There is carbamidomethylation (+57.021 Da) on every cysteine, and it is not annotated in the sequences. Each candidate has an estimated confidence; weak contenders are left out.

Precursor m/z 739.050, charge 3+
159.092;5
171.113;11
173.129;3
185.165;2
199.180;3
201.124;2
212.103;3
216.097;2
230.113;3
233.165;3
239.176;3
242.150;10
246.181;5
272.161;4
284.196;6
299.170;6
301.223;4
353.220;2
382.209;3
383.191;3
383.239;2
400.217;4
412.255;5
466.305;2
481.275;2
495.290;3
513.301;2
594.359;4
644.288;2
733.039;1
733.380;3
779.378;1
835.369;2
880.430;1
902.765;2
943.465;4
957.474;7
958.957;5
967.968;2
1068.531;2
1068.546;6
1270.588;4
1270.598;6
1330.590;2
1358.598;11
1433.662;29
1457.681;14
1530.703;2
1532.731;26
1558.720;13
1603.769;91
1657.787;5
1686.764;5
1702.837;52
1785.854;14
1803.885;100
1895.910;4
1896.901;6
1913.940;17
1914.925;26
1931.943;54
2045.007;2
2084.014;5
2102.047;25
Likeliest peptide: LGIQTVAVYSDADRDS[Formyl]LHVK (moderate, 80%)
Measured neutral mass: 2214.128 Da
Peak annotations:
246.18 → y2 +VK
383.24 → y3 +H
1068.55 → y9
1270.60 → y11 +SD
1433.66 → y12 +Y
1532.73 → y13 +V
1603.77 → y14 +A
1702.84 → y15 +V
1803.89 → y16 +T
1931.94 → y17 +Q
2102.05 → y19 +GI
171.11 → b2 +LG
284.20 → b3 +I
412.26 → b4 +Q
513.30 → b5 +T
1913.94 → y17-H2O
1914.93 → y17-NH3
957.47 → y17-H2O++
495.29 → b5-H2O
594.36 → b6-H2O
733.04 → prec-H2O+++
733.38 → prec-NH3+++
173.13 → internal-TV-CO
201.12 → internal-TV
212.10 → internal-QT-H2O
230.11 → internal-QT
242.15 → internal-IQ
272.16 → internal-TVA
299.17 → internal-GIQ
400.22 → internal-GIQT

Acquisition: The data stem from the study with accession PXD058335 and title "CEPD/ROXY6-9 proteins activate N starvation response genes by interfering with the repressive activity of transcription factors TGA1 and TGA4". Sample from Arabidopsis thaliana. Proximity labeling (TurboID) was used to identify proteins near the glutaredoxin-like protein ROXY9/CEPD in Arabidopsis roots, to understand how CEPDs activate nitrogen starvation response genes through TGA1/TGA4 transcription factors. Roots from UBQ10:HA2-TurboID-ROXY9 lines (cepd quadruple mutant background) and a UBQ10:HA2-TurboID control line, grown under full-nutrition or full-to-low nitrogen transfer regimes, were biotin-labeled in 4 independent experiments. Sample details: strain: Col-0; material: root; treatment: biotin 150 µM, 1 h; extract: streptavidin pull-down of biotinylated proteins. Enzymatic digestion was performed using trypsin. Instrument used: Q Exactive HF. Where isotope peaks gave a fragment's charge, it was converted to its singly charged m/z.